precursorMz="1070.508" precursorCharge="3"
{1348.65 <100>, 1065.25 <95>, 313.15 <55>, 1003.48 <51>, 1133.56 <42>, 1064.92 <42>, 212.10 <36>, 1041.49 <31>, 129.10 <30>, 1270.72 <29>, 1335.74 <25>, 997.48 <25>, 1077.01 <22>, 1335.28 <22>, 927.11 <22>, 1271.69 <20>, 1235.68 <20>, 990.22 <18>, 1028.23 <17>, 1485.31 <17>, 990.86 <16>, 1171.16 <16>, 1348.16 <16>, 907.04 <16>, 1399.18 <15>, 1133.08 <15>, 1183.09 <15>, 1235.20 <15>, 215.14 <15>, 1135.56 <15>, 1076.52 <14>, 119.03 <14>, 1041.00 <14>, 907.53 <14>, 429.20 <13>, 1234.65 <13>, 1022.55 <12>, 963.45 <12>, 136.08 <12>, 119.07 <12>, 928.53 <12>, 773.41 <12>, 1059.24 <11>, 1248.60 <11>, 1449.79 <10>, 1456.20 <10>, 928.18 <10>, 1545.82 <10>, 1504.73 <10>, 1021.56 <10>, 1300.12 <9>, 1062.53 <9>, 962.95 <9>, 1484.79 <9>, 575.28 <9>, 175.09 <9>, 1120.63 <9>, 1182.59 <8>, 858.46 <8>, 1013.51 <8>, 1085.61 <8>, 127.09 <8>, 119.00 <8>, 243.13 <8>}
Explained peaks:
m/z 575.28: y5
m/z 962.95: y18 2+
m/z 1041.00: y20 2+
m/z 1076.52: y21 2+
m/z 1182.59: y23 2+
m/z 1348.16: y26 2+
m/z 1003.48: y19-H2O 2+
m/z 175.09: a2
m/z 136.08: immonium Y
m/z 963.45: y18 2+ M+1
m/z 1183.09: y23 2+ M+1
Match: AMPNTPCMVLAGVIAYSTGNGVKDEDEEAAR
Chance of being right: 0.60
Neutral mass: 3208.502 Da

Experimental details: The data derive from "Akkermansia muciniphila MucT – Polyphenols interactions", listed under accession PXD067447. The sample under study is from Akkermansia muciniphila ATCC BAA-835. Sample conditions: strain: MucT (ATCC BAA-835); material: cells; medium: basal medium; treatment: vehicle control; time: 12 h. Proteolytic enzyme: trypsin. The measurements used Orbitrap Exploris 480 as the mass spectrometer and HCD for fragmentation.